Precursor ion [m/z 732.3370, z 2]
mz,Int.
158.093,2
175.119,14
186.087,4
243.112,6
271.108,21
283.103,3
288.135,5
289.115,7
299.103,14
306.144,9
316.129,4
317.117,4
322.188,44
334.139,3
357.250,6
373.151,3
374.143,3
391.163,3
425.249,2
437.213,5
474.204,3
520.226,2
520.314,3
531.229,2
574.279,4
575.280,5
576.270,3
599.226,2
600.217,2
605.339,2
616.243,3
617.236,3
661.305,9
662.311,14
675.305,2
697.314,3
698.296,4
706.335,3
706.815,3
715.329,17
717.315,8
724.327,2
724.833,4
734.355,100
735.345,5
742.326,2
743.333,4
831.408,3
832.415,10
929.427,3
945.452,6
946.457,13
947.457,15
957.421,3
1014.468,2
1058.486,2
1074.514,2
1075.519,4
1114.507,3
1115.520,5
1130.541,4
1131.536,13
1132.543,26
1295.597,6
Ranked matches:
- [Acetyl]-QYGQNVASHDFR [moderate]
Ions assigned: y1 = 175.119; y2 = 322.188; y3 = 437.213; y4 = 574.279; y5 = 661.305; y7 = 831.408; y8 = 945.452; y10 = 1130.541; b2 = 334.139; b3 = 391.163; y1-NH3 = 158.093; b2-H2O = 316.129; b2-NH3 = 317.117; b3-H2O = 373.151; b5-NH3 = 616.243; a2 = 306.144

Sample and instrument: Organism: Bombyx mori. Experimental condition: material: whole animal; time: egg, freshly laid (white); stage: egg. Protease used: trypsin. The mass spectrometer used was Orbitrap Exploris 480, with HCD as the fragmentation method.